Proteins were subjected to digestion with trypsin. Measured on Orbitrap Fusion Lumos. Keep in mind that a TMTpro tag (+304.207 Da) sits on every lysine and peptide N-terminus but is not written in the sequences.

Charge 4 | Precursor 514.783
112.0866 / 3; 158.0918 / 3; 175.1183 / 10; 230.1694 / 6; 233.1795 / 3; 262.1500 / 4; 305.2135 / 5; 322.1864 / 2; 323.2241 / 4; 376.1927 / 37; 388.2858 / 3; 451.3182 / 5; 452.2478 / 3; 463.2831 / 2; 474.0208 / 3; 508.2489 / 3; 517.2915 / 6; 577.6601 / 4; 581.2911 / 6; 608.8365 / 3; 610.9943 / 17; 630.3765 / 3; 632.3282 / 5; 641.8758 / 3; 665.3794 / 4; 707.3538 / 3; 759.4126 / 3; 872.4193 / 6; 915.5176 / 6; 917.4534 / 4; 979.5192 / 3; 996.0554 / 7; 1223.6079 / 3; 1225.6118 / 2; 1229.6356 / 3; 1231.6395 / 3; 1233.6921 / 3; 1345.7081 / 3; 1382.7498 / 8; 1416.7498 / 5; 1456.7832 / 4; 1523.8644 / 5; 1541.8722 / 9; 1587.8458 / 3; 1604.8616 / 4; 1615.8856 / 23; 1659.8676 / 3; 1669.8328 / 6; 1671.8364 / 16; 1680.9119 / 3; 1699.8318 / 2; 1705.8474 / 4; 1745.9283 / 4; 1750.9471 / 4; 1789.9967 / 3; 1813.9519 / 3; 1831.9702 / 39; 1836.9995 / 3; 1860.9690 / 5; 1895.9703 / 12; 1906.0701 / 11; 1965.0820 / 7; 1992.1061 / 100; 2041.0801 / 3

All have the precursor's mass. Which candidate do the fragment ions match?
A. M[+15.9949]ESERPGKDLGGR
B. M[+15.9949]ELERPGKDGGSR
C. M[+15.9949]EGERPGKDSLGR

B
Matched b and y ions per candidate: 5 for A, 9 for B and 4 for C.

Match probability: 99%
Matched peaks: [(175.1183, "y1"), (262.1500, "y2"), (376.1927, "y4"), (1233.6921, "y9"), (1604.8616, "y12"), (452.2478, "b1"), (581.2911, "b2"), (979.5192, "b5"), (1680.9119, "b9"), (158.0918, "y1-17"), (608.8365, "y9-17^2+"), (1345.7081, "y10-17"), (1587.8458, "y12-17"), (517.2915, "b2-64"), (630.3765, "b3-64"), (759.4126, "b4-64"), (915.5176, "b5-64"), (112.0866, "imm R-17"), (305.2135, "tag ion")]